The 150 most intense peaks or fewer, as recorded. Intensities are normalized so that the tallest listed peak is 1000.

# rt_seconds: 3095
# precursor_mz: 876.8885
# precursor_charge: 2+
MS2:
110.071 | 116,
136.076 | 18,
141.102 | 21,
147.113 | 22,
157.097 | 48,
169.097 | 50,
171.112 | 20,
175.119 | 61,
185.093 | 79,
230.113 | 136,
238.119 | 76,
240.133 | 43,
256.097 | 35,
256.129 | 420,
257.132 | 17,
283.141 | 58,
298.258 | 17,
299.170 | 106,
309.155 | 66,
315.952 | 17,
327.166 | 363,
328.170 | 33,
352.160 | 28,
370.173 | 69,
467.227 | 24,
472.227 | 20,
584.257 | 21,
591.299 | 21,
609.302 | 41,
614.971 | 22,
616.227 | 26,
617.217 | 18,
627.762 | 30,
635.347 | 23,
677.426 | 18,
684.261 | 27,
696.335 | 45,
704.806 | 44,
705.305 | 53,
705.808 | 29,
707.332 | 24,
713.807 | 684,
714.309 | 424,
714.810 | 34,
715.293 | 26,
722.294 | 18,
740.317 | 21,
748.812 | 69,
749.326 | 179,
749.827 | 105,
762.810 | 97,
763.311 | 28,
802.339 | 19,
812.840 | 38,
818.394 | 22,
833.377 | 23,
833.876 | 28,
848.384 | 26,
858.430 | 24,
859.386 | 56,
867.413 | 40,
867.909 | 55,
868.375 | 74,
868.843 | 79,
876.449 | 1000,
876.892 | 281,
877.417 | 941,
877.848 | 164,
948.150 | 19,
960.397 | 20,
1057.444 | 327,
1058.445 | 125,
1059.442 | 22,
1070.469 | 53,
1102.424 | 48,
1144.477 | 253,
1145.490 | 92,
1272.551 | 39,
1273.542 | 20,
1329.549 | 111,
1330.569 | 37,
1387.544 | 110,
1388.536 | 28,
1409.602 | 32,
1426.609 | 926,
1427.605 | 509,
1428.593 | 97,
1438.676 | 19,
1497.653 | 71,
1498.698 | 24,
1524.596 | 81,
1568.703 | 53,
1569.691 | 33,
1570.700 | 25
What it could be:
1) SPAAPGQSPTGSVC(mmts)YER 0.99
Calculated monoisotopic mass: 1751.7607 Da
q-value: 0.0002
Precursor neutral mass: 1751.762 Da
Peaks accounted for: 136.076 is imm Y, 141.102 is int. PA-CO, 157.097 is a2, 169.097 is int. PA, 175.119 is y1, 185.093 is b2, 238.119 is b3-H2O, 240.133 is int. PAA, 256.129 is b3, 257.132 is b3 M+1, 283.141 is int. PGQ, 299.170 is a4, 309.155 is b4-H2O, 327.166 is b4, 328.170 is b4 M+1, 370.173 is int. PGQS, 467.227 is y3, 591.299 is b7-H2O, 609.302 is b7, 616.227 is y4, 627.762 is y11-H2O 2+, 696.335 is b8, 704.806 is y13-H2O 2+, 705.305 is y13-NH3 2+, 705.808 is y13-NH3 2+ M+1, 713.807 is y13 2+, 714.309 is y13 2+ M+1, 714.810 is y13 2+ M+2, 715.293 is y5, 740.317 is y14-H2O 2+, 749.326 is y14 2+, 749.827 is y14 2+ M+1, 802.339 is y6, 833.377 is y16 2+, 833.876 is y16 2+ M+1, 868.375 is prec-NH3 2+, 876.892 is prec 2+, 960.397 is y8, 1057.444 is y9, 1058.445 is y9 M+1, 1059.442 is y9 M+2, 1144.477 is y10, 1272.551 is y11, 1329.549 is y12, 1409.602 is y13-NH3, 1426.609 is y13, 1427.605 is y13 M+1, 1497.653 is y14, 1568.703 is y15

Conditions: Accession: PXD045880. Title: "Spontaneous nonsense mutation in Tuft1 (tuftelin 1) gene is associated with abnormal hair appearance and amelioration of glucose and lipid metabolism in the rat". Sample source (organism): Rattus norvegicus. Sample details: strain: BXH6 recombinant inbred; material: liver; genotype: Tuft1 nonsense mutant. The sample was digested using trypsin. Spectra from Orbitrap Exploris 480, fragmentation method HCD.